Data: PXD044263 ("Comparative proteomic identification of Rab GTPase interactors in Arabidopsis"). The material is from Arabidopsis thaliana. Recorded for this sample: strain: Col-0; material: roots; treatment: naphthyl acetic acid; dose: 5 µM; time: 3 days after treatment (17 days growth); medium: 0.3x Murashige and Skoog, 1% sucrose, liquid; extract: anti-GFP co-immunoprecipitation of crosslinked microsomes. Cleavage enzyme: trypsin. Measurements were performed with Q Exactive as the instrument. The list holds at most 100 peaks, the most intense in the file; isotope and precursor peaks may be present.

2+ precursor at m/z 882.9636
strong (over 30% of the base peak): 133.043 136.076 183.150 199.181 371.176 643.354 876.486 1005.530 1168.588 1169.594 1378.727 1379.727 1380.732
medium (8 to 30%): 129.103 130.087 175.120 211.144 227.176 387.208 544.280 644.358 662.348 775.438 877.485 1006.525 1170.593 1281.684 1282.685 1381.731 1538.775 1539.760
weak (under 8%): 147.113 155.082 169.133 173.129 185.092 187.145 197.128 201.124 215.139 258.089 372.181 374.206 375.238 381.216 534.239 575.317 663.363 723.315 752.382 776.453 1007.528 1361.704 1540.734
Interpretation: IIC[+57.0215]PIYETISAETVR
Confidence: very high
Formula: C78H129N19O25S | Monoisotopic mass: 1763.9128 Da | Intensity explained: 85% | Bond coverage: 11 of 14 | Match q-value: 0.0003
Assignments: 133.043 Imm-C(cam), 136.076 Imm-Y, 173.129 internal-IS-CO, 175.120 y1, 183.150 internal-PI-CO, 187.145 internal-TI-CO, 197.128 internal-TI-H2O, 199.181 a2, 201.124 internal-IS, 211.144 internal-PI, 215.139 internal-TI, 227.176 b2, 371.176 internal-IC[+57.0215]P, 372.181 internal-IC[+57.0215]P 13C, 375.238 y3, 387.208 b3, 534.239 internal-C[+57.0215]PIY, 575.317 y5, 662.348 y6, 775.438 y7, 876.486 y8, 877.485 y8 13C, 1005.530 y9, 1006.525 y9 13C, 1007.528 y9 13C2, 1168.588 y10, 1169.594 y10 13C, 1170.593 y10 13C2, 1281.684 y11, 1282.685 y11 13C, 1361.704 y12-NH3, 1378.727 y12, 1379.727 y12 13C, 1380.732 y12 13C2, 1381.731 y12 13C3, 1538.775 y13